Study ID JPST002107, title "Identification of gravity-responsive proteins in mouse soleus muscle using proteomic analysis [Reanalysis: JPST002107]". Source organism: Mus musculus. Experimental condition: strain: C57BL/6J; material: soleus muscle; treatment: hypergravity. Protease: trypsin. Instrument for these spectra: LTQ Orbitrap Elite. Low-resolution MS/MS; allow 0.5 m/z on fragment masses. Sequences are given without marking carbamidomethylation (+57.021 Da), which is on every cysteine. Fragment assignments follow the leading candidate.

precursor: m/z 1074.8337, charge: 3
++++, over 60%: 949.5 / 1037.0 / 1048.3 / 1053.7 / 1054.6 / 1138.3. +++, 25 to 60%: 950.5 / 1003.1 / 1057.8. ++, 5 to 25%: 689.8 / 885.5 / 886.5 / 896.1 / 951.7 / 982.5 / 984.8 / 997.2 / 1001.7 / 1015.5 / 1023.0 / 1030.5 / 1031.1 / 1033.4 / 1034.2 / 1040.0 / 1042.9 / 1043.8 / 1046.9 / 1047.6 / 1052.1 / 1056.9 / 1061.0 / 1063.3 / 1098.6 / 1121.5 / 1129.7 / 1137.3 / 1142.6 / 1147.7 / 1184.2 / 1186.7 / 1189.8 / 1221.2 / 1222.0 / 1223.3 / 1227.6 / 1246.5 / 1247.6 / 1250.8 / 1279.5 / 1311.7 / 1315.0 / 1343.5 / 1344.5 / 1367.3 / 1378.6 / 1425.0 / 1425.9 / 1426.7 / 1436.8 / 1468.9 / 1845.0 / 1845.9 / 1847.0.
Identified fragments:
689.8 y13(2+) or y19(3+)
896.1 y24(3+)
949.5 y9
950.5 y9 isotope
1003.1 y27(3+)
1033.4 y19(2+)
1037.0 y28(3+)
1047.6 y10-NH3
1121.5 y11
1147.7 y21(2+)
1221.2 y22(2+)
1250.8 y12
1343.5 y24(2+)
1378.6 y13
1425.0 y25(2+)
1845.0 b16
1845.9 b16 isotope
Best match: DTGTYEDFVEGLRVFDKEGN[Deamidated]GTVM[Oxidation]GAELR, probability 80%
Observed mass: 3221.479 Da